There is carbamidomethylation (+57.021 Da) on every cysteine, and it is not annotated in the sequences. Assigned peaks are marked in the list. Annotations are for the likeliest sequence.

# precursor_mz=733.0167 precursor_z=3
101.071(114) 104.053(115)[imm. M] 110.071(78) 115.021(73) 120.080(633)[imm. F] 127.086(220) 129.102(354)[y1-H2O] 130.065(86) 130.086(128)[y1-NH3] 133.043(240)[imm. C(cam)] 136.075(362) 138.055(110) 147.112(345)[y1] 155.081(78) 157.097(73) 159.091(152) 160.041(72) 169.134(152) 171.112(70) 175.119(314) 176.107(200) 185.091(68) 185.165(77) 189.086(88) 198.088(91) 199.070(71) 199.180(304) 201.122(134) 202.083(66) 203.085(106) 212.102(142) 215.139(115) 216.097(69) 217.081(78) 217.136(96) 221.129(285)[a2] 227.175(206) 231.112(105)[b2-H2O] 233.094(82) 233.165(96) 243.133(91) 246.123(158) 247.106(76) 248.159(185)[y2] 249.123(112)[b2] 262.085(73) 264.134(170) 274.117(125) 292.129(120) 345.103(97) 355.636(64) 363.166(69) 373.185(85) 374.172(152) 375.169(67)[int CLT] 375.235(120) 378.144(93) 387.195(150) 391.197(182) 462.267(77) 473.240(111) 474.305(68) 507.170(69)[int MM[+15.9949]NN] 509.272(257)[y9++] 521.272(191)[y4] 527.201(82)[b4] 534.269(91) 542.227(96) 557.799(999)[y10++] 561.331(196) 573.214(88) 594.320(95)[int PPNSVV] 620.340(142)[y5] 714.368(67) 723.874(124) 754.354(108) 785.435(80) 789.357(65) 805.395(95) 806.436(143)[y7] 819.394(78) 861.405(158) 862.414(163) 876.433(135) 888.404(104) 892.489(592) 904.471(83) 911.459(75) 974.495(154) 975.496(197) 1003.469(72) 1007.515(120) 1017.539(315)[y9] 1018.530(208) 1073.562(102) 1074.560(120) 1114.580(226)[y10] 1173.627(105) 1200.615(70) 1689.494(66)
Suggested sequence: FTMM[+15.9949]NNLNTPPNSVVCLTK [medium, 70%] / FTM[+15.9949]MNNLNTPPNSVVCLTK [very low, 30%]
Same sequence; the site is what is uncertain.
From protein: Complement C1q-like protein 2 isoform X1 (LOC106601034, A0A1S3R8C1); Neutral mass: 2196.028 Da

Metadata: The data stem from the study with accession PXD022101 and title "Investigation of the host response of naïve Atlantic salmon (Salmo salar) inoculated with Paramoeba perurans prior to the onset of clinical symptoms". Sample species: Salmo salar. Conditions of this sample: material: blood serum. For digestion, trypsin was used. The instrument in this experiment was Q Exactive; ions were fragmented by HCD.